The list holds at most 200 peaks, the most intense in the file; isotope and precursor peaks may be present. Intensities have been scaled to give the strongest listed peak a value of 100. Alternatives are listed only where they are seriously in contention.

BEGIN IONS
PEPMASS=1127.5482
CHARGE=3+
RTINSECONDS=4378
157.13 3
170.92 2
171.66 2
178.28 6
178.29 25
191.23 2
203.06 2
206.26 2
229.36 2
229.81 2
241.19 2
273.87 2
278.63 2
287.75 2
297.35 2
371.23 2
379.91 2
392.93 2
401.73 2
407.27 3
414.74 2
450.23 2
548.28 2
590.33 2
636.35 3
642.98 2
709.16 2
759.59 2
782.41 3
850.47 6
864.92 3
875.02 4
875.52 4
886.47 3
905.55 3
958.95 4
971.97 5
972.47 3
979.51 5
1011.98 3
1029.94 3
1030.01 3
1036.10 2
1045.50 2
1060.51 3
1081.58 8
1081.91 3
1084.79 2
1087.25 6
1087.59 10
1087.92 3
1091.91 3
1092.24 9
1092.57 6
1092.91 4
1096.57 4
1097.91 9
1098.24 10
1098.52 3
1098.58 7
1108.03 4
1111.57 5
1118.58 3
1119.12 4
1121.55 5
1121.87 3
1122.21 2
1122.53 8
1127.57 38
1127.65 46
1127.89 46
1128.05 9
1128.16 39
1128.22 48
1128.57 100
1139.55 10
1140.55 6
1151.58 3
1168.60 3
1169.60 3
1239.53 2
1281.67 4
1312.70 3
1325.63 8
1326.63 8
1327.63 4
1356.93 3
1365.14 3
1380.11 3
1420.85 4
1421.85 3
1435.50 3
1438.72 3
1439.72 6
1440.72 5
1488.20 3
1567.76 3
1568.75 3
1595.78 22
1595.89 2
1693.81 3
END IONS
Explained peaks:
- 407.27: y3
- 850.47: y8
- 971.97: b18^2
- 972.47: b18^2 13C
- 979.51: y9
- 1098.52: y19-NH3^2
- 1121.55: b20^2
- 1121.87: parent-NH3^3
- 1122.21: parent-NH3^3 13C
- 1122.53: y10-NH3
- 1139.55: y10
- 1140.55: y10 13C
- 1151.58: b11-NH3
- 1168.60: b11
- 1169.60: b11 13C
- 1325.63: y11
- 1326.63: y11 13C
- 1327.63: y11 13C2
- 1438.72: y12
- 1439.72: y12 13C
- 1440.72: y12 13C2
- 1567.76: y13
ID: NLGLNKDDALNFGGQQQELWC[+57.0215]EGGEVTFIK, very likely
Modified residues: carbamidomethylation on C21; Formula: C148H226N40O49S; Calculated mass: 3379.6143 Da; Precursor mass error: +2.5 ppm; Matched intensity: 14%; Backbone bonds with an ion: 8 of 29; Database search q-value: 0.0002; Source protein: Ribosomal RNA large subunit methyltransferase F (rlmF, Q8X7W6); Measured neutral mass: 3379.623 Da; Residues whose order the peaks leave open: N1-N11, F12-Q17, G23-T27, F28-K30

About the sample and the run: This one is from Escherichia coli. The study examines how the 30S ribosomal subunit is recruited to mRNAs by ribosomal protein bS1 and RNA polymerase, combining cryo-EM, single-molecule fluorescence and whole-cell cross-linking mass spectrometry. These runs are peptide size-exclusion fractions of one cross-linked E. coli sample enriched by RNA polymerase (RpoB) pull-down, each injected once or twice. Sample conditions: fraction: peptide SEC fraction 7. For digestion, trypsin was used. Acquisition: HCD on Orbitrap Fusion Lumos.